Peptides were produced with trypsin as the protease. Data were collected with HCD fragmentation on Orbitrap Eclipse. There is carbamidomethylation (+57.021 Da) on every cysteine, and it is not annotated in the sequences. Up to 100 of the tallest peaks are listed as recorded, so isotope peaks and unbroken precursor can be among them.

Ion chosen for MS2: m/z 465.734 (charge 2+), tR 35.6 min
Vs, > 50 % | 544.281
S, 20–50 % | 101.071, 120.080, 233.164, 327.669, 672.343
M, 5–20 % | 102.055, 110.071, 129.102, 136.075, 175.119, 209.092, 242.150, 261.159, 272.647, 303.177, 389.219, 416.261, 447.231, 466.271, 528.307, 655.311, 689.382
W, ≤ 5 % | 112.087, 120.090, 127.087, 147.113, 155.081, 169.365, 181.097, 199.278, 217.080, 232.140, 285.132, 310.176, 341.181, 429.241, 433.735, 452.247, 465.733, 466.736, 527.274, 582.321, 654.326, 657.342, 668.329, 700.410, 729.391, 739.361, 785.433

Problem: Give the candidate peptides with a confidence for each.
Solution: TVGEPGSAGR, confident

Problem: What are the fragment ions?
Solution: imm E 102.055; imm R-NH3 112.087; y1 175.119; y2 232.140; y6^2+ 272.647; y3 303.177; y5 447.231; parent^2+ 465.733; y6 544.281; y7-H2O 655.311

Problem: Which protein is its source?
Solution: Heat shock factor protein 5 (Hsf5, A0A9J7GHB1), residues 91 to 100.

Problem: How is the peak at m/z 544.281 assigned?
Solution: The ion observed at m/z 544.281 is y6. It represents the last 6 residues (PGSAGR), charge 1+.